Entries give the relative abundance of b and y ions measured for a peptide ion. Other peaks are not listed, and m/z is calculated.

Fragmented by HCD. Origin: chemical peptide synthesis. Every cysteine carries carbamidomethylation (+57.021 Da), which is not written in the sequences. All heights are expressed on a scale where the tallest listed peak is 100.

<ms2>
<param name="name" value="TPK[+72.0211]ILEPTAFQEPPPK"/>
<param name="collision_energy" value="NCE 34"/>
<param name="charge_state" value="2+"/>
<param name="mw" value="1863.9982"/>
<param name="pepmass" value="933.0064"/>
<ions>
  <p mz="147.113" intensity="71.9" label="y1"/>
  <p mz="199.108" intensity="31.6" label="b2"/>
  <p mz="244.166" intensity="100.0" label="y2"/>
  <p mz="341.218" intensity="60.7" label="y3"/>
  <p mz="399.224" intensity="49.1" label="b3"/>
  <p mz="512.308" intensity="52.4" label="b4"/>
  <p mz="567.314" intensity="31.7" label="y5"/>
</ions>
</ms2>

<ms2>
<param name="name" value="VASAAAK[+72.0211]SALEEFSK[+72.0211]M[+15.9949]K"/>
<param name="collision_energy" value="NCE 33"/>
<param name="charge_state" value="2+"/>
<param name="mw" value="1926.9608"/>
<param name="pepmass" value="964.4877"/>
<ions>
  <p mz="147.113" intensity="56.3" label="y1"/>
  <p mz="171.113" intensity="19.5" label="b2"/>
  <p mz="258.145" intensity="100.0" label="b3"/>
  <p mz="294.148" intensity="11.9" label="y2"/>
  <p mz="329.182" intensity="38.8" label="b4"/>
  <p mz="400.219" intensity="13.4" label="b5"/>
  <p mz="471.256" intensity="9.3" label="b6"/>
  <p mz="494.264" intensity="10.9" label="y3"/>
  <p mz="581.296" intensity="24.2" label="y4"/>
  <p mz="674.343" intensity="5.8" label="b13^2+"/>
  <p mz="728.365" intensity="6.8" label="y5"/>
  <p mz="729.363" intensity="9.6" label="y11^2+"/>
  <p mz="857.407" intensity="8.2" label="y6"/>
  <p mz="879.435" intensity="5.7" label="y15^2+"/>
  <p mz="986.450" intensity="10.4" label="y7"/>
  <p mz="1071.568" intensity="3.9" label="b11"/>
  <p mz="1099.534" intensity="13.8" label="y8"/>
  <p mz="1170.571" intensity="11.1" label="y9"/>
  <p mz="1257.603" intensity="16.1" label="y10"/>
  <p mz="1457.719" intensity="7.6" label="y11"/>
  <p mz="1528.756" intensity="5.5" label="y12"/>
</ions>
</ms2>

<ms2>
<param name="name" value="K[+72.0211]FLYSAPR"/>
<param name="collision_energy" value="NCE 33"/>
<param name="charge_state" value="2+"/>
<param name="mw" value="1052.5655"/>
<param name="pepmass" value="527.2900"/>
<ions>
  <p mz="175.119" intensity="11.2" label="y1"/>
  <p mz="272.172" intensity="11.1" label="y2"/>
  <p mz="297.156" intensity="1.0" label="y5^2+"/>
  <p mz="343.209" intensity="5.1" label="y3"/>
  <p mz="348.192" intensity="26.1" label="b2"/>
  <p mz="430.241" intensity="49.0" label="y4"/>
  <p mz="461.276" intensity="19.0" label="b3"/>
  <p mz="593.304" intensity="60.9" label="y5"/>
  <p mz="706.388" intensity="100.0" label="y6"/>
  <p mz="853.457" intensity="41.8" label="y7"/>
</ions>
</ms2>

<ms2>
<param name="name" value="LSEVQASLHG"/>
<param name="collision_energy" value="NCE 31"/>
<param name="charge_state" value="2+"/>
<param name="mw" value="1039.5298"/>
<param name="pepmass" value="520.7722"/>
<ions>
  <p mz="201.123" intensity="84.9" label="b2"/>
  <p mz="213.098" intensity="100.0" label="y2"/>
  <p mz="306.659" intensity="11.1" label="y6^2+"/>
  <p mz="326.182" intensity="24.1" label="y3"/>
  <p mz="330.166" intensity="57.1" label="b3"/>
  <p mz="356.193" intensity="16.3" label="y7^2+"/>
  <p mz="413.214" intensity="50.2" label="y4"/>
  <p mz="429.234" intensity="17.5" label="b4"/>
  <p mz="464.230" intensity="24.1" label="y9^2+"/>
  <p mz="484.251" intensity="97.3" label="y5"/>
  <p mz="612.310" intensity="59.3" label="y6"/>
  <p mz="711.378" intensity="47.9" label="y7"/>
  <p mz="715.362" intensity="1.3" label="b7"/>
  <p mz="828.446" intensity="8.5" label="b8"/>
  <p mz="840.421" intensity="26.3" label="y8"/>
  <p mz="927.453" intensity="23.6" label="y9"/>
</ions>
</ms2>

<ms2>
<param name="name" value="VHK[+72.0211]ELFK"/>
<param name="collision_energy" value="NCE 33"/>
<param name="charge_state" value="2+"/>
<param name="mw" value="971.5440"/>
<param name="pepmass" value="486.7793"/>
<ions>
  <p mz="147.113" intensity="29.3" label="y1"/>
  <p mz="237.135" intensity="40.5" label="b2"/>
  <p mz="283.650" intensity="1.2" label="b4^2+"/>
  <p mz="294.181" intensity="20.0" label="y2"/>
  <p mz="340.192" intensity="0.9" label="b5^2+"/>
  <p mz="407.265" intensity="10.0" label="y3"/>
  <p mz="437.245" intensity="100.0" label="y6^2+"/>
  <p mz="437.251" intensity="100.0" label="b3"/>
  <p mz="536.308" intensity="10.7" label="y4"/>
  <p mz="566.293" intensity="17.6" label="b4"/>
  <p mz="679.377" intensity="11.5" label="b5"/>
  <p mz="736.424" intensity="51.8" label="y5"/>
  <p mz="826.446" intensity="2.4" label="b6"/>
  <p mz="873.483" intensity="11.0" label="y6"/>
</ions>
</ms2>

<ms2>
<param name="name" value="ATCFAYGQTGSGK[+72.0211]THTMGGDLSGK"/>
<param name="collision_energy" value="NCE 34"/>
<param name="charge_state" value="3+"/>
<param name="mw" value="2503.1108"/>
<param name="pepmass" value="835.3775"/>
<ions>
  <p mz="147.113" intensity="53.7" label="y1"/>
  <p mz="204.134" intensity="65.5" label="y2"/>
  <p mz="291.166" intensity="39.0" label="y3"/>
  <p mz="404.250" intensity="55.2" label="y4"/>
  <p mz="633.320" intensity="56.5" label="y7"/>
  <p mz="752.857" intensity="29.9" label="y15^2+"/>
  <p mz="764.361" intensity="30.4" label="y8"/>
  <p mz="803.380" intensity="86.4" label="y16^2+"/>
  <p mz="865.408" intensity="53.3" label="y9"/>
  <p mz="895.921" intensity="100.0" label="y18^2+"/>
  <p mz="977.452" intensity="93.4" label="y19^2+"/>
  <p mz="1002.467" intensity="49.6" label="y10"/>
  <p mz="1012.971" intensity="26.4" label="y20^2+"/>
  <p mz="1103.515" intensity="57.4" label="y11"/>
  <p mz="1447.685" intensity="40.3" label="y14"/>
  <p mz="1504.706" intensity="37.9" label="y15"/>
  <p mz="1605.754" intensity="36.8" label="y16"/>
</ions>
</ms2>

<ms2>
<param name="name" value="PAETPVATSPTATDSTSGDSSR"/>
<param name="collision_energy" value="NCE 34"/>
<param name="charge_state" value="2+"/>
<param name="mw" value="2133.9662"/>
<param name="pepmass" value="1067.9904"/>
<ions>
  <p mz="169.097" intensity="49.7" label="b2"/>
  <p mz="175.119" intensity="14.0" label="y1"/>
  <p mz="298.140" intensity="52.2" label="b3"/>
  <p mz="349.183" intensity="39.7" label="y3"/>
  <p mz="399.187" intensity="50.3" label="b4"/>
  <p mz="496.240" intensity="12.5" label="b5"/>
  <p mz="521.231" intensity="6.6" label="y5"/>
  <p mz="595.309" intensity="5.1" label="b6"/>
  <p mz="796.343" intensity="57.0" label="y8"/>
  <p mz="911.370" intensity="7.7" label="y9"/>
  <p mz="1012.418" intensity="14.4" label="y10"/>
  <p mz="1083.455" intensity="9.3" label="y11"/>
  <p mz="1184.503" intensity="8.2" label="y12"/>
  <p mz="1281.555" intensity="100.0" label="y13"/>
  <p mz="1368.587" intensity="60.1" label="y14"/>
  <p mz="1469.635" intensity="57.1" label="y15"/>
  <p mz="1540.672" intensity="55.4" label="y16"/>
  <p mz="1639.741" intensity="8.2" label="y17"/>
  <p mz="1736.793" intensity="65.6" label="y18"/>
</ions>
</ms2>

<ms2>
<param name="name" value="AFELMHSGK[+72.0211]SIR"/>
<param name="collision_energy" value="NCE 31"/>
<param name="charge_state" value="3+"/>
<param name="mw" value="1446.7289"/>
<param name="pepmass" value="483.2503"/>
<ions>
  <p mz="175.119" intensity="27.1" label="y1"/>
  <p mz="188.121" intensity="0.6" label="y3^2+"/>
  <p mz="219.113" intensity="62.1" label="b2"/>
  <p mz="288.179" intensity="2.4" label="y4^2+"/>
  <p mz="288.203" intensity="5.2" label="y2"/>
  <p mz="348.155" intensity="11.2" label="b3"/>
  <p mz="365.173" intensity="1.4" label="b6^2+"/>
  <p mz="375.235" intensity="18.7" label="y3"/>
  <p mz="428.735" intensity="98.0" label="y7^2+"/>
  <p mz="494.256" intensity="52.3" label="y8^2+"/>
  <p mz="550.798" intensity="58.9" label="y9^2+"/>
  <p mz="575.351" intensity="2.7" label="y4"/>
  <p mz="615.319" intensity="96.4" label="y10^2+"/>
  <p mz="632.373" intensity="36.7" label="y5"/>
  <p mz="688.853" intensity="31.7" label="y11^2+"/>
  <p mz="719.405" intensity="100.0" label="y6"/>
  <p mz="856.464" intensity="64.2" label="y7"/>
  <p mz="987.504" intensity="22.1" label="y8"/>
  <p mz="1100.588" intensity="2.0" label="y9"/>
</ions>
</ms2>

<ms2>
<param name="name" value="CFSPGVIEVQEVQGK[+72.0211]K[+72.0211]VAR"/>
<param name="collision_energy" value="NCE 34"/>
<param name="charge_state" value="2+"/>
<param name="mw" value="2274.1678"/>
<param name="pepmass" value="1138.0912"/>
<ions>
  <p mz="175.119" intensity="26.9" label="y1"/>
  <p mz="246.156" intensity="13.8" label="y2"/>
  <p mz="345.224" intensity="18.4" label="y3"/>
  <p mz="545.341" intensity="19.9" label="y4"/>
  <p mz="802.478" intensity="52.1" label="y6"/>
  <p mz="930.537" intensity="43.1" label="y7"/>
  <p mz="941.026" intensity="16.1" label="y16^2+"/>
  <p mz="1029.605" intensity="54.1" label="y8"/>
  <p mz="1158.648" intensity="43.4" label="y9"/>
  <p mz="1286.706" intensity="100.0" label="y10"/>
  <p mz="1385.775" intensity="68.2" label="y11"/>
  <p mz="1514.817" intensity="97.1" label="y12"/>
  <p mz="1627.901" intensity="68.6" label="y13"/>
  <p mz="1726.970" intensity="8.7" label="y14"/>
  <p mz="1783.991" intensity="8.8" label="y15"/>
  <p mz="1881.044" intensity="27.7" label="y16"/>
</ions>
</ms2>

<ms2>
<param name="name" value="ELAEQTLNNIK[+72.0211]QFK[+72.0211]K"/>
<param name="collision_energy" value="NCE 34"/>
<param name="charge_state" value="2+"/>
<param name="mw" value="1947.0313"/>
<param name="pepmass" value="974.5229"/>
<ions>
  <p mz="147.113" intensity="24.8" label="y1"/>
  <p mz="243.134" intensity="53.9" label="b2"/>
  <p mz="314.171" intensity="24.5" label="b3"/>
  <p mz="347.229" intensity="66.2" label="y2"/>
  <p mz="443.214" intensity="13.9" label="b4"/>
  <p mz="494.297" intensity="58.8" label="y3"/>
  <p mz="571.272" intensity="6.1" label="b5"/>
  <p mz="622.356" intensity="44.6" label="y4"/>
  <p mz="672.320" intensity="6.6" label="b6"/>
  <p mz="822.472" intensity="100.0" label="y5"/>
  <p mz="935.556" intensity="28.3" label="y6"/>
  <p mz="1013.490" intensity="4.6" label="b9"/>
  <p mz="1049.599" intensity="32.7" label="y7"/>
  <p mz="1126.574" intensity="3.1" label="b10"/>
  <p mz="1163.642" intensity="65.7" label="y8"/>
  <p mz="1276.726" intensity="43.8" label="y9"/>
  <p mz="1326.690" intensity="3.0" label="b11"/>
  <p mz="1377.774" intensity="43.1" label="y10"/>
  <p mz="1505.832" intensity="12.5" label="y11"/>
  <p mz="1601.817" intensity="2.4" label="b13"/>
  <p mz="1634.875" intensity="5.1" label="y12"/>
  <p mz="1705.912" intensity="3.6" label="y13"/>
</ions>
</ms2>

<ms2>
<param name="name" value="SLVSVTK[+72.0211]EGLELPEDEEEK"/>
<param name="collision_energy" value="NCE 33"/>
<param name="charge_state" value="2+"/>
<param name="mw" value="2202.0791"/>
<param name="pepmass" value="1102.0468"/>
<ions>
  <p mz="147.113" intensity="2.6" label="y1"/>
  <p mz="201.123" intensity="29.3" label="b2"/>
  <p mz="276.155" intensity="4.5" label="y2"/>
  <p mz="300.192" intensity="10.0" label="b3"/>
  <p mz="387.224" intensity="8.7" label="b4"/>
  <p mz="405.198" intensity="4.2" label="y3"/>
  <p mz="486.292" intensity="1.8" label="b5"/>
  <p mz="534.241" intensity="10.0" label="y4"/>
  <p mz="587.340" intensity="3.7" label="b6"/>
  <p mz="649.268" intensity="13.0" label="y5"/>
  <p mz="778.310" intensity="3.4" label="y6"/>
  <p mz="787.456" intensity="1.3" label="b7"/>
  <p mz="875.363" intensity="100.0" label="y7"/>
  <p mz="916.499" intensity="1.6" label="b8"/>
  <p mz="973.520" intensity="1.7" label="b9"/>
  <p mz="988.447" intensity="27.0" label="y8"/>
  <p mz="1086.604" intensity="1.0" label="b10"/>
  <p mz="1117.490" intensity="15.8" label="y9"/>
  <p mz="1215.647" intensity="1.0" label="b11"/>
  <p mz="1230.574" intensity="6.9" label="y10"/>
  <p mz="1287.595" intensity="31.1" label="y11"/>
  <p mz="1416.638" intensity="17.7" label="y12"/>
  <p mz="1616.754" intensity="5.9" label="y13"/>
  <p mz="1717.801" intensity="10.2" label="y14"/>
  <p mz="1816.870" intensity="1.9" label="y15"/>
  <p mz="1903.902" intensity="1.9" label="y16"/>
</ions>
</ms2>